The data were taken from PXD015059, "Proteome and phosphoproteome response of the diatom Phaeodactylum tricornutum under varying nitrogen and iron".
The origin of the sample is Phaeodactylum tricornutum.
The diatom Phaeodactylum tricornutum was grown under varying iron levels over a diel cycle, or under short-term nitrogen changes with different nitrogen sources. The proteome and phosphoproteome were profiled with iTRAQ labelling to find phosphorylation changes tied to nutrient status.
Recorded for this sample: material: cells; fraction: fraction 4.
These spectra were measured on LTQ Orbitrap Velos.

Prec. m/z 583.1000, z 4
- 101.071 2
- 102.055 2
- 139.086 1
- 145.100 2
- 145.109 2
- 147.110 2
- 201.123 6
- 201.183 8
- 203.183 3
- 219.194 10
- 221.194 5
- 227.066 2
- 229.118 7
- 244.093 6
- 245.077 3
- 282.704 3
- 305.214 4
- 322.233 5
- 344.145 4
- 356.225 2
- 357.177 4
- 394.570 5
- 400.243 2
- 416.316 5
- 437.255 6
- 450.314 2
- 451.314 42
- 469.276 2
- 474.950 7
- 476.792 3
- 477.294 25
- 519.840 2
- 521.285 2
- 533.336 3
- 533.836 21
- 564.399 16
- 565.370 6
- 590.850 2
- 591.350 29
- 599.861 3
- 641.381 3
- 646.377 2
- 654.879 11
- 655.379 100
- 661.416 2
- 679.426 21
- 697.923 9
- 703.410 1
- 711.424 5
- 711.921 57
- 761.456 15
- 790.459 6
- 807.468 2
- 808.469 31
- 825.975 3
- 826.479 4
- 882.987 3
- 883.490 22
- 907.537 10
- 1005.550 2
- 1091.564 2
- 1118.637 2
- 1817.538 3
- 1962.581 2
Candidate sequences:
  (+304.21)-SEK(+304.21)IDQIVEDLK(+304.21) | 99%
Modified residues: an iTRAQ 8-plex tag on the N-terminus, an iTRAQ 8-plex tag on K3 and an iTRAQ 8-plex tag on K12
Monoisotopic mass: 2328.3669 Da
Error: +1.7 ppm
Share of listed intensity explained: 78%
Neutral mass: 2328.371 Da
Residues whose order the peaks leave open: S1-E2
Fragment ions: b6 2+ = 655.379, b7 2+ = 711.921, y1 = 451.314, y4 = 808.469, b5 2+ = 591.350, b3 2+ = 477.294, b10 2+ = 883.490, y3 = 679.426, b4 2+ = 533.836, y2 = 564.399, b8 2+ = 761.456, y5 = 907.537, internal ID = 229.118, y4-H2O = 790.459, internal DQ = 244.093, internal ID-CO = 201.123, internal IDQ = 357.177, internal VED = 344.145, b9 2+ iso1 = 826.479, tag ion = 305.214, y2 2+ = 282.704, b9 2+ = 825.975, internal ED = 245.077, Imm-E = 102.055, internal ED-H2O = 227.066, Imm-Q = 101.071, y3-H2O = 661.416, b2 = 521.285, b6-H2O 2+ = 646.377, b7-NH3 2+ = 703.410